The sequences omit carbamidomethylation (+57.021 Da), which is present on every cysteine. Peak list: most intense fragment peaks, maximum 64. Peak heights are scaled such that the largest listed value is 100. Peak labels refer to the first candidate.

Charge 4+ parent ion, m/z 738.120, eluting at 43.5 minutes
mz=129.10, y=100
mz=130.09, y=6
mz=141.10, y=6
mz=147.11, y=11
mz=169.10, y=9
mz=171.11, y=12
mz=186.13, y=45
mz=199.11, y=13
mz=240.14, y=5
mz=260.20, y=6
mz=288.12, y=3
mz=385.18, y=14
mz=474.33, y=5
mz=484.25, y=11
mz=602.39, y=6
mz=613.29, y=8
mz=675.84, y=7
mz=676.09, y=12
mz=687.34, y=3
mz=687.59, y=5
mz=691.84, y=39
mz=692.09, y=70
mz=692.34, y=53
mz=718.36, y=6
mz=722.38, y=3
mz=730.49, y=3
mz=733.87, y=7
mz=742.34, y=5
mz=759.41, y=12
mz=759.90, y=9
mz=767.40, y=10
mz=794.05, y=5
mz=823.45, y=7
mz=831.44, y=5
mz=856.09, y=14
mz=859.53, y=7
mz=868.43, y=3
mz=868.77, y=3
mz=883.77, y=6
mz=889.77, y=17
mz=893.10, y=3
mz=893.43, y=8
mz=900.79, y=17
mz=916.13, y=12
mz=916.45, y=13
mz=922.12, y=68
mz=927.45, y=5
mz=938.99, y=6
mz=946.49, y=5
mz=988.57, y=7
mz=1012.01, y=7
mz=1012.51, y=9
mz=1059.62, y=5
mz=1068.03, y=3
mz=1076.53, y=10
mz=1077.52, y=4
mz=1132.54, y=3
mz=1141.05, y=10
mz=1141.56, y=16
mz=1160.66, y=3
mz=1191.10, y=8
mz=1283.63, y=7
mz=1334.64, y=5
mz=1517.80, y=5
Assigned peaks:
y_1-H2O	129.10
y_1-NH3	130.09
y_1	147.11
b_2-NH3	169.10
b_2	186.13
y_2	260.20
TGE internal	288.12
PTGE internal	385.18
y_4	474.33
EKPE internal	484.25
y_5	602.39
PTGEVE internal	613.29
y_24++++	691.84
y_24++++ iso1	692.09
y_24++++ iso2	692.34
y_6	730.49
p-NH3++++	733.87
y_13++	759.41
y_20+++	794.05
y_14++	823.45
y_22+++	856.09
y_7	859.53
y_23+++	889.77
y_24+++	922.12
b_9	927.45
y_8	988.57
y_17++	1012.01
y_17++ iso1	1012.51
y_9	1059.62
y_18-NH3++	1068.03
y_18++	1076.53
y_19-NH3++	1132.54
y_19++	1141.05
y_19++ iso1	1141.56
y_10	1160.66
y_22++	1283.63
y_13	1517.80
Matches: {"GKPTGEVEEM(ox)TEKPEMTAEEKQTLLK": "65%", "GKPTGEVEEMTEKPEM(ox)TAEEKQTLLK": "35%"}

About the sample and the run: The material is from Homo sapiens. Cleaved with trypsin. Precursor fragmentation: HCD.